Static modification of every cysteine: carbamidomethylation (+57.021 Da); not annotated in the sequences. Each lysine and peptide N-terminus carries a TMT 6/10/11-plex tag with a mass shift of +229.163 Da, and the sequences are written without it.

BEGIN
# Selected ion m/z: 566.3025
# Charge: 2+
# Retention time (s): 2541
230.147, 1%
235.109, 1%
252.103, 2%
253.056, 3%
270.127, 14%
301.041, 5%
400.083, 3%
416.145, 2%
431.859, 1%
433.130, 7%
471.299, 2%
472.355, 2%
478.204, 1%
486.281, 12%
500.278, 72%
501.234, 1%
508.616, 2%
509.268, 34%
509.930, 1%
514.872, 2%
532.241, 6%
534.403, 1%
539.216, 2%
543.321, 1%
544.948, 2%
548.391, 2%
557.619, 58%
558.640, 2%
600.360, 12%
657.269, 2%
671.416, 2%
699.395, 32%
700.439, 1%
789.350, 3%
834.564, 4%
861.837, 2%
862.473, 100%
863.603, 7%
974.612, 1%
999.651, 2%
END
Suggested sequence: IGAEVYHN, 0.95
Mods: only the fixed ones; Calculated monoisotopic mass: 1130.5923 Da; Bond coverage: 5 of 7; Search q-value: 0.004; Source protein: Alpha-enolase (ENO1, P06733); Taxon: Homo sapiens; Measured neutral mass: 1130.590 Da; Specificity: one end was not made by the enzyme
Assignments:
270.127	y2
416.145	y3-NH3
471.299	b3
500.278	b7(2+)
532.241	y4
600.360	b4
789.350	y7
862.473	b6

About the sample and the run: Organism of origin: Homo sapiens. Sample details: fraction: 17. Peptides were produced with trypsin as the protease. Acquisition: CID on Orbitrap Fusion Lumos.